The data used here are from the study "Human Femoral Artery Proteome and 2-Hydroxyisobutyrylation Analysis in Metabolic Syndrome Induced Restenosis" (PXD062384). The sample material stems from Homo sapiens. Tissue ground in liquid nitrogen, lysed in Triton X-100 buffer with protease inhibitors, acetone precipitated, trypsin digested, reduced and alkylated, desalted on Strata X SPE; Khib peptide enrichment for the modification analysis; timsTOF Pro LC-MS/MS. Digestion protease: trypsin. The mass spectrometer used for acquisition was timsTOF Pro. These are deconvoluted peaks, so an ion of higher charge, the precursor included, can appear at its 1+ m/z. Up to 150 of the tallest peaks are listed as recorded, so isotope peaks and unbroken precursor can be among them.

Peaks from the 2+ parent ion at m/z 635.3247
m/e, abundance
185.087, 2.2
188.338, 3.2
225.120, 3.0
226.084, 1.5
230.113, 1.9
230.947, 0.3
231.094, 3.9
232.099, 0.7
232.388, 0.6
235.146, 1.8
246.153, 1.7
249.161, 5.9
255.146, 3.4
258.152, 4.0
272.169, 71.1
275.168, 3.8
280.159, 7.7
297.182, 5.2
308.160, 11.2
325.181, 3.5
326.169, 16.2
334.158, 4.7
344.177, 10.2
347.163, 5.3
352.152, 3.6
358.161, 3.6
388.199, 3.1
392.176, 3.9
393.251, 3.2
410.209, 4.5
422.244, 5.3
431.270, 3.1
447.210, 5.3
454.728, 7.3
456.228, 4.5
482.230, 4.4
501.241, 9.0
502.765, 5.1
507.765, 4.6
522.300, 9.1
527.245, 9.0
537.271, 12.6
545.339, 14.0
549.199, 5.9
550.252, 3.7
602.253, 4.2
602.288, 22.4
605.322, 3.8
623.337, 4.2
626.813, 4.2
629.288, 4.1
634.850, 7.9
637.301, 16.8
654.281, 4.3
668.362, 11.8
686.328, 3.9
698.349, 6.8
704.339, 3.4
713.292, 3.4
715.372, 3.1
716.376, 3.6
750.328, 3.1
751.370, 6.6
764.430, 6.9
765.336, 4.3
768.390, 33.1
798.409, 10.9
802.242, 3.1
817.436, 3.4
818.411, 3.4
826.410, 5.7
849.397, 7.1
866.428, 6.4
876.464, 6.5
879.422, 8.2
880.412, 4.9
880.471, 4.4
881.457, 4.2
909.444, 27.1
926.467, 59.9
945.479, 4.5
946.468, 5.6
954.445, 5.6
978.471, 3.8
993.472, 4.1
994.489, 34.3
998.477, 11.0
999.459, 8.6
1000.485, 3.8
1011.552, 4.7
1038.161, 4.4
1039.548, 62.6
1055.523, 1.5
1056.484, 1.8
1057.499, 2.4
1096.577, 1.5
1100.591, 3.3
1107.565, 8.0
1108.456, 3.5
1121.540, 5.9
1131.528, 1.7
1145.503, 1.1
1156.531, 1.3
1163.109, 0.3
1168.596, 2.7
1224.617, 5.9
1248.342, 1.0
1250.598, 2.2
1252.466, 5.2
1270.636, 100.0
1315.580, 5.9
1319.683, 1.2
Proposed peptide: TELQT(-18.01)ITNDPR
Certainty: fairly confident
Precursor error: -1.0 ppm
Share of listed intensity explained: 39%
Backbone bonds with an ion: 8 of 10
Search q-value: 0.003
Protein: Collagen alpha-3(VI) chain (COL6A3, P12111)
Residues: 1581-1591
Residues whose order the peaks leave open: N8-D9, P10-R11
Assignments: b2 (231.09) | b2 isotope (232.10) | y2-NH3 (255.15) | y2 (272.17) | b3-H2O (326.17) | b3 (344.18) | y8-H2O++ (454.73) | y4 (501.24) | b5-H2O (537.27) | y5 (602.29) | prec-NH3++ (626.81) | b6 (668.36) | y6-NH3 (698.35) | y6 (715.37) | y7 (798.41) | b8-NH3 (866.43) | y8-NH3 (909.44) | y8 (926.47) | b9 (998.48) | y9 (1039.55) | y10 (1168.60)